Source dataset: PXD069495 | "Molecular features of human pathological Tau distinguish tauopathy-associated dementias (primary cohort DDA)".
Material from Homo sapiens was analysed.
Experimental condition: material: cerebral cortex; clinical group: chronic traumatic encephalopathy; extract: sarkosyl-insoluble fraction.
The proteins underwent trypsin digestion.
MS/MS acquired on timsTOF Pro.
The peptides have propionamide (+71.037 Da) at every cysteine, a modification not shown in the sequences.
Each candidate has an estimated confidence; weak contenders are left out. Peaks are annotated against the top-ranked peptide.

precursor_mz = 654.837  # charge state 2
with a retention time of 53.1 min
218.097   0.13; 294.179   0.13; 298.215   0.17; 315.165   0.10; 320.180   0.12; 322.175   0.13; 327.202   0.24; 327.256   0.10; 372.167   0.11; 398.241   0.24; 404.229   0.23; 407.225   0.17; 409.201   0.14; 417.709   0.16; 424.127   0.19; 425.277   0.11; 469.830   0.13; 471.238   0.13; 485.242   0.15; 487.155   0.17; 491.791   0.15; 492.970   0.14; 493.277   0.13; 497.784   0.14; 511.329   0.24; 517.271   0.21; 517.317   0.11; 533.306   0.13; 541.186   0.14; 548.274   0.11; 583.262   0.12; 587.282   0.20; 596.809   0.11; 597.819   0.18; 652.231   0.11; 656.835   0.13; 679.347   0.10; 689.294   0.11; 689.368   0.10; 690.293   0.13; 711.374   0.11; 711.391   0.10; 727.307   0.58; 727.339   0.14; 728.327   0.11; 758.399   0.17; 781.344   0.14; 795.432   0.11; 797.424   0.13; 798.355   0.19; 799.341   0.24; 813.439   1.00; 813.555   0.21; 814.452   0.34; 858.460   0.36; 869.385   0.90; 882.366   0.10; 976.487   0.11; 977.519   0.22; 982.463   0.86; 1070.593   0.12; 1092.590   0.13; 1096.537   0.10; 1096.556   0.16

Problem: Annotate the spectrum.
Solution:
294.179 → y2
327.202 → b3
409.201 → y3
511.329 → b5
548.274 → y10 2+
583.262 → y4
597.819 → y11 2+
727.307 → y6
798.355 → y7
869.385 → y8
982.463 → y9

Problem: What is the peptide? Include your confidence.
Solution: NVLLAAGSCDFK [confident]

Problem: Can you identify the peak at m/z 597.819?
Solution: The ion observed at m/z 597.819 is y11 2+. It represents the last 11 residues (VLLAAGSCDFK), charge 2+.

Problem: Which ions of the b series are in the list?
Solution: b3 and b5.

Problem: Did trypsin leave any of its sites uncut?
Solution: No missed cleavages.